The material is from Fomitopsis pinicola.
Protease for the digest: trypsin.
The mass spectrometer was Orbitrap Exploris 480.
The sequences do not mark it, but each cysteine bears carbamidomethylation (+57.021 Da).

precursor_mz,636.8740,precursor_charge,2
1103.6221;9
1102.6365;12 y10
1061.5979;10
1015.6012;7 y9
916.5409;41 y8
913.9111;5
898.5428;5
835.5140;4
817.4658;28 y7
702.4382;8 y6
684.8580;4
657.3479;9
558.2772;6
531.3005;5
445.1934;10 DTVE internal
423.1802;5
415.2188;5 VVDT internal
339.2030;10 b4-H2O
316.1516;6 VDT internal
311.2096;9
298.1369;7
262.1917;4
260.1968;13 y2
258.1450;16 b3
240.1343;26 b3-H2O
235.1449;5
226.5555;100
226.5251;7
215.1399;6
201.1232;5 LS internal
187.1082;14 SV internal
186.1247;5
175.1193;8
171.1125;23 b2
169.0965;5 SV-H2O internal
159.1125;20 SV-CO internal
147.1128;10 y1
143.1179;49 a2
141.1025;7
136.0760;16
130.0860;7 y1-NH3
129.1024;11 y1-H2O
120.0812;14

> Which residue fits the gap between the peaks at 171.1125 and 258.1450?
Between the peaks lies a gap of 87.0325, matching serine (S), for which the residue mass is 87.0320.

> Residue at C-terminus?
It is lysine (K).

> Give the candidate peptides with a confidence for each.
GLSVVDTVEILK (firm)

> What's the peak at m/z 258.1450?
m/z 258.1450 is assigned as b3, that is, the first 3 residues (GLS), charge 1+.

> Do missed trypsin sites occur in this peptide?
Zero missed sites.

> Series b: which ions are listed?
b2 and b3.

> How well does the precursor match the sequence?
The calculated m/z equals 636.8741; accordingly, the error equals -0.2 ppm.